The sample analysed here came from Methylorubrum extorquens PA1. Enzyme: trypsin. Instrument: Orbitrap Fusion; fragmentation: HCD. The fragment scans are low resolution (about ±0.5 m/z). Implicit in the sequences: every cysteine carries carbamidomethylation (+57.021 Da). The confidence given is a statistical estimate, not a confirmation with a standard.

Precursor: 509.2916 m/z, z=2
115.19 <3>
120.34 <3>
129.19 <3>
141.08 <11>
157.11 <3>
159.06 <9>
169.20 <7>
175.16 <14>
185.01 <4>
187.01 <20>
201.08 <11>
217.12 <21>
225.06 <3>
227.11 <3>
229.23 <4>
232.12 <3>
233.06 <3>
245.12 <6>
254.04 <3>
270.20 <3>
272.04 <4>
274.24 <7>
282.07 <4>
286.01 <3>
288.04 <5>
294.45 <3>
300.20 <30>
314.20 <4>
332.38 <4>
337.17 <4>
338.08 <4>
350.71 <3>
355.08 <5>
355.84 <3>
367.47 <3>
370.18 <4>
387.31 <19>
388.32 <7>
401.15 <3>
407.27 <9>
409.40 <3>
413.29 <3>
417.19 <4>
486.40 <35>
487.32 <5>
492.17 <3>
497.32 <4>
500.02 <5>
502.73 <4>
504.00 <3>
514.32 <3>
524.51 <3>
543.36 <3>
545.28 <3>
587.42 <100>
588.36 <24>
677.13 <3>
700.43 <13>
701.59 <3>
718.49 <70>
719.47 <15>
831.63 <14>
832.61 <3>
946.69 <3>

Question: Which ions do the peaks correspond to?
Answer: {"175.16": "y1+ +R", "274.24": "y2+ +V", "387.31": "y3+ +L", "486.40": "y4+ +V", "587.42": "y5+ +T", "718.49": "y6+ +M", "831.63": "y7+ +I", "187.01": "b2+ +AD", "300.20": "b3+ +I", "157.11": "y1-H2O+", "700.43": "y6-H2O+", "407.27": "y7-H2O++", "413.29": "b4-H2O+", "514.32": "b5-H2O+", "159.06": "a2+", "487.32": "y4+ iso1", "588.36": "y5+ iso1", "701.59": "y6-H2O+ iso1", "719.47": "y6+ iso1", "832.61": "y7+ iso1"}

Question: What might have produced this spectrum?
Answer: {"ADIMTVLVR": "99%"}

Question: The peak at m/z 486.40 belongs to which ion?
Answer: The ion observed at m/z 486.40 is y4+. It represents the last 4 residues (VLVR), charge 1+.

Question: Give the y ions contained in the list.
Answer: y1, y2, y3, y4, y5, y6 and y7.